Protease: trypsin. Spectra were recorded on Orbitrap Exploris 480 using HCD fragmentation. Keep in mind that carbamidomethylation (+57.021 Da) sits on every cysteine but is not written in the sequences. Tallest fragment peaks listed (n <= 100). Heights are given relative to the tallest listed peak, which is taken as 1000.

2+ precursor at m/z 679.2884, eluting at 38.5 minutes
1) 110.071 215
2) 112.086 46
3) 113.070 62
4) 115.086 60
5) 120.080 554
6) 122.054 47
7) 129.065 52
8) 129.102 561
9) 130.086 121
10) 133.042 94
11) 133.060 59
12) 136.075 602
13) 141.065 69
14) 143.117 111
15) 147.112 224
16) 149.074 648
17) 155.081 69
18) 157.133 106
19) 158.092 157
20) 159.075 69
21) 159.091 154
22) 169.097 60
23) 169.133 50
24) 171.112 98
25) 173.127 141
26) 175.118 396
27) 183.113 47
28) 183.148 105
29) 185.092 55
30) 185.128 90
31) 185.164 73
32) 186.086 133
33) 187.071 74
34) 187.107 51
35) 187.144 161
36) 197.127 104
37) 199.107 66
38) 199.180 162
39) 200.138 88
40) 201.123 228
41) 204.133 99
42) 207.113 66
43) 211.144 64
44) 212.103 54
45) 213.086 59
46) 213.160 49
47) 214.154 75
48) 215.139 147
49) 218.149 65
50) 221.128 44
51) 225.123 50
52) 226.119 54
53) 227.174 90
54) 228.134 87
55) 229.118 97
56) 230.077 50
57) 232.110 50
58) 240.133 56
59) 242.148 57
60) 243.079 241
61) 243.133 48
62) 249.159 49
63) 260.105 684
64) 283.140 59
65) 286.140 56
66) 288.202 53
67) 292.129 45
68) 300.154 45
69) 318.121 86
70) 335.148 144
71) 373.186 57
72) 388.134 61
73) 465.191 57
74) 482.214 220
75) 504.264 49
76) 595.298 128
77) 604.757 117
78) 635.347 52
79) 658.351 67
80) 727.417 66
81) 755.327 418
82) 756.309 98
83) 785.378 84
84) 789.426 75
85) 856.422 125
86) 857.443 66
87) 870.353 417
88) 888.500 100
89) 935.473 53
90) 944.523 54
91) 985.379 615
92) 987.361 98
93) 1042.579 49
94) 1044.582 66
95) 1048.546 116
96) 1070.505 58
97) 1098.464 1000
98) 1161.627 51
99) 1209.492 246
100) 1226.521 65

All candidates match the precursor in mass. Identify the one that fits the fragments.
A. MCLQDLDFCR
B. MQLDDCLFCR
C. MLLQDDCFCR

B. Matches (b and y ions) = 4 for A, 11 for B and 4 for C.

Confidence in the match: 99%
Fragment assignments:
112.086  imm(R-NH3)
120.080  imm(F)
133.042  imm(C(cam))
158.092  y1-NH3
175.118  y1
201.123  internal LD-CO
214.154  internal QL-CO
229.118  internal LD
232.110  a2
242.148  internal QL
243.079  b2-NH3
260.105  b2
318.121  y2-NH3
335.148  y2
373.186  b3
465.191  y3-NH3
482.214  y3
595.298  y4
604.757  y9-H2O(2+)
755.327  y5
870.353  y6
985.379  y7
1098.464  y8
1209.492  y9-NH3
1226.521  y9